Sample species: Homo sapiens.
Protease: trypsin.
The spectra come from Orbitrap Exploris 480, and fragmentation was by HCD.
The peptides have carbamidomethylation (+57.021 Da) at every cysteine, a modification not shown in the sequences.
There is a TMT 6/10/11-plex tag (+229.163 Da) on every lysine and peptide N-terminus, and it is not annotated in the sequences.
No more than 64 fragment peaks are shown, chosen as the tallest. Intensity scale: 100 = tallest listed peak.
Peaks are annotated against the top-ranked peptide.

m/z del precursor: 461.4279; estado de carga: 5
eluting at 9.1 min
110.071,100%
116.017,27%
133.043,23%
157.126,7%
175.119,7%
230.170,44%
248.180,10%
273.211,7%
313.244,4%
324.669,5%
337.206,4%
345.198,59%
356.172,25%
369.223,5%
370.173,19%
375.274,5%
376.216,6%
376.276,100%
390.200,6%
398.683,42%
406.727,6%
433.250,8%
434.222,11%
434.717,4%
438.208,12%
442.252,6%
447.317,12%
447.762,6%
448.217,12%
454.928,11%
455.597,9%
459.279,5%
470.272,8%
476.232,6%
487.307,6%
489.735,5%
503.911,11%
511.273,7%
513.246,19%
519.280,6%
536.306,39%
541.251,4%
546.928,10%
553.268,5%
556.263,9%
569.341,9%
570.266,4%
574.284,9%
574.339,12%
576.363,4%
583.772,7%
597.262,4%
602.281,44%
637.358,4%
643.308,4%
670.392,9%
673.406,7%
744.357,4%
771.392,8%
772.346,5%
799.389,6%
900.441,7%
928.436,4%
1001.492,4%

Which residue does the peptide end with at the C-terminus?
K, that is, lysine.

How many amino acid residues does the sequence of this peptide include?
Peptide length = 15 residues.

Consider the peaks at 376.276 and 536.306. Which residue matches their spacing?
That is a gap of 160.030, so it matches cysteine (C) with carbamidomethylation (residue mass 160.031).

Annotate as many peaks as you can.
110.071 (imm. H), 133.043 (imm. C(cam)), 230.170 (whole tag), 345.198 (b(1)), 370.173 (b(4)^2), 376.276 (y(1)), 398.683 (b(5)^2), 438.208 (b(9)^3), 442.252 (b(2)), 448.217 (b(6)^2), 489.735 (b(7)-H2O^2), 513.246 (b(11)^3), 519.280 (y(2)-NH3), 536.306 (y(2)), 556.263 (b(12)^3), 574.284 (a(3)), 602.281 (b(3)), 637.358 (y(3))

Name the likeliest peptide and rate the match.
DPCHGVTCRPQETCK (confidence 0.99)

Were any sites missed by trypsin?
None present.

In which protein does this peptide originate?
IgGFc-binding protein (FCGBP, Q9Y6R7), residues 1643 to 1657.